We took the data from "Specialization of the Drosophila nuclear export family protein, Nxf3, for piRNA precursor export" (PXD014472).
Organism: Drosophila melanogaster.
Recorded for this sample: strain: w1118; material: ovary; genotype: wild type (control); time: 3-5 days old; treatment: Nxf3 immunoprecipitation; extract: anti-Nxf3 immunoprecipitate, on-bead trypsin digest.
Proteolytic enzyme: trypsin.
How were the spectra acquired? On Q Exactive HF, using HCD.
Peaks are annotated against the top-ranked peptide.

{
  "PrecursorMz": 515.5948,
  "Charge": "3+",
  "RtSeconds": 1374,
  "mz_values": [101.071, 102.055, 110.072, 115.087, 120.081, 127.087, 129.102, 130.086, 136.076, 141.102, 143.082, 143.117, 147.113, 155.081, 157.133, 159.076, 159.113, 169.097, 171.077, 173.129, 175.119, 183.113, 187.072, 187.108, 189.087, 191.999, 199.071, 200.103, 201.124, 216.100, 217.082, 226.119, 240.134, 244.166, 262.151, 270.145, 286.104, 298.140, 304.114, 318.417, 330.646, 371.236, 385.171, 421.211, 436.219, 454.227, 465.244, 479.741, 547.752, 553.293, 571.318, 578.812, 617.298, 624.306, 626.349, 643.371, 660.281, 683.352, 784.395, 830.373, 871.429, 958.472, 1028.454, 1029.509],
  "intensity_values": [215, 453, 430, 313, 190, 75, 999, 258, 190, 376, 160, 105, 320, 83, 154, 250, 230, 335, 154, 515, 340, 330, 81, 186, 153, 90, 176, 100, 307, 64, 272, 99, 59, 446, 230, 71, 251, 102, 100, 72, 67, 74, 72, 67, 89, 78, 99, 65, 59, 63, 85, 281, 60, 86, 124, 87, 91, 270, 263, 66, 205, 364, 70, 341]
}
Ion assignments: 175.119 y1 +R | 626.349 y5 | 683.352 y6 +G | 784.395 y7 +T | 871.429 y8 +S | 436.219 y8++ | 958.472 y9 +S | 479.741 y9++ | 1029.509 y10 +A | 201.124 b2 +LS | 183.113 b2-H2O | 173.129 a2 | 286.104 int(SES-H2O) | 304.114 int(SES) | 102.055 immonium E | 110.072 immonium H
Sequences that fit:
- LSESVASSTGSNLHR	0.99
Modifications: none
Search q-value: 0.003
Species: Drosophila melanogaster